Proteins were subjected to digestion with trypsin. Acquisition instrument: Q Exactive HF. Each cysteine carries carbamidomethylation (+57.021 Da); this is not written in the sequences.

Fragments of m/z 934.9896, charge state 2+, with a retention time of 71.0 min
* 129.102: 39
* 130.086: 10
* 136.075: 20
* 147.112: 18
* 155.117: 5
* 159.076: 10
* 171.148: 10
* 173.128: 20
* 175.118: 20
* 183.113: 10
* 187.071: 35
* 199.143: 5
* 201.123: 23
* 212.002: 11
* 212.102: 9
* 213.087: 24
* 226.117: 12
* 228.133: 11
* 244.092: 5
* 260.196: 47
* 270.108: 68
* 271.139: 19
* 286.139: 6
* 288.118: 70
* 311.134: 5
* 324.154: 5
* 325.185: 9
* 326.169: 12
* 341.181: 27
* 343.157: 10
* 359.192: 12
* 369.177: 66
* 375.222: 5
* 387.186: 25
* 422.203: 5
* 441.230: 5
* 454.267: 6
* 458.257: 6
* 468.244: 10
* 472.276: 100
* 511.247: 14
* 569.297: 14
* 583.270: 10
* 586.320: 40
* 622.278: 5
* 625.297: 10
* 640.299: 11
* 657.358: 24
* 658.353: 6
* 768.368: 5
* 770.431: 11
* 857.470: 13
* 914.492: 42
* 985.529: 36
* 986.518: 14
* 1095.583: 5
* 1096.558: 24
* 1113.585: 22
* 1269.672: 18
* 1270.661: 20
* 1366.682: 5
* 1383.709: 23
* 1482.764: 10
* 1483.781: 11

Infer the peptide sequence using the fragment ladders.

From precursor m/z 934.9896 and charge 2+, the neutral mass comes to 1867.965 Da.

The y series goes from the C-terminus, and its starting value is water plus a proton (19.018):
y1 147.112: +128.094 = K
y2 260.196: +113.084 = L/I
y3 375.222: +115.026 = D
y4 472.276: +97.054 = P
y5 586.320: +114.044 = N
y6 657.358: +71.038 = A
y7 770.431: +113.073 = L/I
y8 857.470: +87.039 = S
y9 914.492: +57.022 = G
y10 985.529: +71.037 = A
y11 1113.585: +128.056 = Q
y? 1269.672: +156.087 = tentatively R, or G + V, order unknown
y? 1383.709: +114.037 = N
Remainder from the last y ion to MH+: 485.26 = unidentified residues

b ladder from the N-terminus, baseline proton = 1.007:
b? 187.071: +186.064 = tentatively W, or A + D, or E + G, order unknown
b? 288.118: +101.047 = T
b? 387.186: +99.068 = V

From b 387.186, y 1383.709 and the neutral mass: 99.08 = V

These singly charged ions give only part of the sequence: <186.064>TVVN<156.087>QAGSLANPDLK. L stands for leucine or isoleucine, which have the same mass.

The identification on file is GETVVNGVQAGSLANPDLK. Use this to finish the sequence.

GE accounts for the 186.064 gap (calc. 186.064).
GV accounts for the 156.087 gap (calc. 156.090).
Its calculated mass is 1867.964 Da, and the precursor gives 1867.965.

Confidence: confident, 99%
Peaks accounted for:
129.102: y(1)-18
130.086: y(1)-17
147.112: y(1)
159.076: a(2)
171.148: int. VV-28
173.128: int. TV-28
183.113: int. TV-18
187.071: b(2)
199.143: int. VV
201.123: int. TV
212.102: int. NP
213.087: int. PD
228.133: int. VQ
260.196: y(2)
270.108: b(3)-18
271.139: int. VNG
288.118: b(3)
326.169: int. PDL
359.192: a(4)
369.177: b(4)-18
375.222: y(3)
387.186: b(4)
454.267: y(4)-18
468.244: b(5)-18
472.276: y(4)
569.297: y(5)-17
583.270: b(6)-17
586.320: y(5)
640.299: b(7)-17
657.358: y(6)
770.431: y(7)
857.470: y(8)
914.492: y(9)
985.529: y(10)
1095.583: y(11)-18
1096.558: y(11)-17
1113.585: y(11)
1269.672: y(13)
1366.682: y(14)-17
1383.709: y(14)